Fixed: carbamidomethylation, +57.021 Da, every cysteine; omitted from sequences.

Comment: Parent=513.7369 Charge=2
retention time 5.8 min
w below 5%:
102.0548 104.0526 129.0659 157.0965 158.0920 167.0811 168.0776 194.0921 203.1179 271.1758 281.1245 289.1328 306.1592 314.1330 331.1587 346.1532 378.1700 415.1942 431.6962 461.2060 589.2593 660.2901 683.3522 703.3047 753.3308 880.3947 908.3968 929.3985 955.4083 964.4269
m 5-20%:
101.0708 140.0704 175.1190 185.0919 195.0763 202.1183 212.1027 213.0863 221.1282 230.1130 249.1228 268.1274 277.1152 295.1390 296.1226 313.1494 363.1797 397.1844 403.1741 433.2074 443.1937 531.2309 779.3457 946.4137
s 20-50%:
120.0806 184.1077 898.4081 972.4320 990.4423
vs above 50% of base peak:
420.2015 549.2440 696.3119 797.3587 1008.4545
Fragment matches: 175.1190: y1 +R | 306.1592: y2 +M | 363.1797: y3 +G | 420.2015: y4 +G | 549.2440: y5 +E | 696.3119: y6 +F | 797.3587: y7 +T | 898.4081: y8 +T | 230.1130: b2 +QT | 331.1587: b3 +T | 158.0920: y1-NH3 | 289.1328: y2-NH3 | 346.1532: y3-NH3 | 403.1741: y4-NH3 | 531.2309: y5-H2O | 779.3457: y7-H2O | 880.3947: y8-H2O | 212.1027: b2-H2O | 213.0863: b2-NH3 | 313.1494: b3-H2O | 314.1330: b3-NH3 | 461.2060: b4-NH3 | 589.2593: b5-H2O | 703.3047: b7-H2O | 101.0708: a1 | 202.1183: a2 | 221.1282: TF-CO internal | 249.1228: TF internal | 277.1152: FE internal | 102.0548: imm. E | 104.0526: imm. M | 120.0806: imm. F
Sequences that fit:
* QTTFEGGMR 0.99
PTMs: none | Chemical formula: C42H67N13O15S | Mass error: -0.8 ppm | Matched intensity: 65% | Bond coverage: 8 of 8 | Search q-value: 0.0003 | Observed mass: 1025.459 Da | Residues whose order the peaks leave open: none

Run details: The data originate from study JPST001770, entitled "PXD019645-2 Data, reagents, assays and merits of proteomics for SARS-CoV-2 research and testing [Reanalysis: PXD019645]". enzyme=trypsin. Recorded on Orbitrap Fusion Lumos.